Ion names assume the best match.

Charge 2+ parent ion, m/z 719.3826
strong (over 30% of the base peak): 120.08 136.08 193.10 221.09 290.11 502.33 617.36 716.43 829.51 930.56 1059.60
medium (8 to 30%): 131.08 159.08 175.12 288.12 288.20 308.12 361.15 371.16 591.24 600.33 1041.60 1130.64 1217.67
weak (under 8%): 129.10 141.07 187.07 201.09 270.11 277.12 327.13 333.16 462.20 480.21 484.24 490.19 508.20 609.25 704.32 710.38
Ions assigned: 131.08 [SA-CO internal] | 136.08 [immonium Y] | 141.07 [SA-H2O internal] | 159.08 [SA internal] | 175.12 [y1] | 193.10 [a2] | 201.09 [AE internal] | 221.09 [b2] | 270.11 [SAE-H2O internal] | 288.12 [SAE internal] | 288.20 [y2] | 290.11 [b3-H2O] | 308.12 [b3] | 361.15 [b4-H2O] | 480.21 [a5] | 490.19 [b5-H2O] | 502.33 [y4] | 508.20 [b5] | 591.24 [b6-H2O] | 600.33 [y5-NH3] | 609.25 [b6] | 617.36 [y5] | 704.32 [b7-H2O] | 710.38 [p-H2O²⁺] | 716.43 [y6] | 829.51 [y7] | 930.56 [y8] | 1041.60 [y9-H2O] | 1059.60 [y9] | 1130.64 [y10] | 1217.67 [y11]
Interpretation: GYSAETIVDTILR
How sure: confident
Modified residues: none; Elemental formula: C63H104N16O22; Calculated monoisotopic mass: 1436.7511 Da; Bond coverage: 10 of 12; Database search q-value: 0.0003; Observed mass: 1436.751 Da

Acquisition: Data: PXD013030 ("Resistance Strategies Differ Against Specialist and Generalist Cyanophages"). Conditions of this sample: organism: Synechococcus; treatment: cyanophage infection. Digestion protease: trypsin. Instrument: Q Exactive; fragmentation: HCD.